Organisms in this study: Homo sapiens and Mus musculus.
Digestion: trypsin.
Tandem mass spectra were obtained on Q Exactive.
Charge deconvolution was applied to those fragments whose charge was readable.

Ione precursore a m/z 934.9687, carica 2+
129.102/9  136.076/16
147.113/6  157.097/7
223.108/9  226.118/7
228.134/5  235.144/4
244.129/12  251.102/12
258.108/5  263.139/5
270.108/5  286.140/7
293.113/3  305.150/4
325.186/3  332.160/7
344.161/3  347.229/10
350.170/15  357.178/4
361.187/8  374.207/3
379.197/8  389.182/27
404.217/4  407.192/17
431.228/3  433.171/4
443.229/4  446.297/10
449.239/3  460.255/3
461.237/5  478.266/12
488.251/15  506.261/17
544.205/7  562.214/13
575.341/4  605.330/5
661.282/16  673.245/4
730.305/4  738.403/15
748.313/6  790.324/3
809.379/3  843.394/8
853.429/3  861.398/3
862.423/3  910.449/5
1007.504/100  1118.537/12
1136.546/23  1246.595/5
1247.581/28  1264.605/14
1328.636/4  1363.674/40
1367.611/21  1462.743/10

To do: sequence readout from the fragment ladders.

For the precursor at m/z 934.9687 in charge state 2+, the neutral mass is 1867.923 Da.

The y ladder begins at 19.018 (water plus a proton) and is read from the C-terminus:
y1 147.113: +128.095 = K
y3 347.229: +200.116 = a gap that fits L/I + S, or T + V (order open)
y4 446.297: +99.068 = V
y5 575.341: +129.044 = E
y6 738.403: +163.062 = Y
y7 853.429: +115.026 = D
y8 910.449: +57.020 = G
y9 1007.504: +97.055 = P
y10 1136.546: +129.042 = E
y11 1264.605: +128.059 = Q
y12 1363.674: +99.069 = V
y13 1462.743: +99.069 = V
Intact peptide (MH+) less the final y ion: 406.19 = a gap (residues unknown)

Reading from the N-terminal end, the b series starts at a proton (1.007):
b ion 157.097: +156.090 = a gap that fits R, or G + V (order open)
b ion 244.129: +87.032 = S
b ion 407.192: +163.063 = Y
b ion 506.261: +99.069 = V
b ion 605.330: +99.069 = V
b ion 862.423: +257.093 = a gap that fits C(+57.02) + P, or E + Q (order open)

Combined: <156.090>SYVVQEPGDYEV<200.116>K. These steps give only the mass of each gap.

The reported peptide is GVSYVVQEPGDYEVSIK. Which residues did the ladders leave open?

Gap 156.090 -> GV (156.090)
Gap 200.116 -> SI (200.116)
The whole peptide comes to 1867.920 Da, against 1867.923 measured.

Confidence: 99%
Labelled peaks: y1 = 147.113, y3 = 347.229, y4 = 446.297, y5 = 575.341, y6 = 738.403, y7 = 853.429, y8 = 910.449, y9 = 1007.504, y10 = 1136.546, y11 = 1264.605, y12 = 1363.674, y13 = 1462.743, b2 = 157.097, b3 = 244.129, b4 = 407.192, b5 = 506.261, b6 = 605.330, b8 = 862.423, y10-H2O = 1118.537, y11-H2O = 1246.595, y11-NH3 = 1247.581, b3-H2O = 226.118, b4-H2O = 389.182, b5-H2O = 488.251, a2 = 129.102, a4 = 379.197, a5 = 478.266, internal SY-CO = 223.108, internal VQ = 228.134, internal YV-CO = 235.144, internal SY = 251.102, internal QE = 258.108, internal YV = 263.139, internal PGD = 270.108, internal YE = 293.113, internal VSY-H2O = 332.160, internal VSY = 350.170, internal VQE = 357.178, internal PGDY = 433.171, internal VSYV = 449.239, internal PGDYE = 562.214, internal PGDYEV = 661.282, imm. Y = 136.076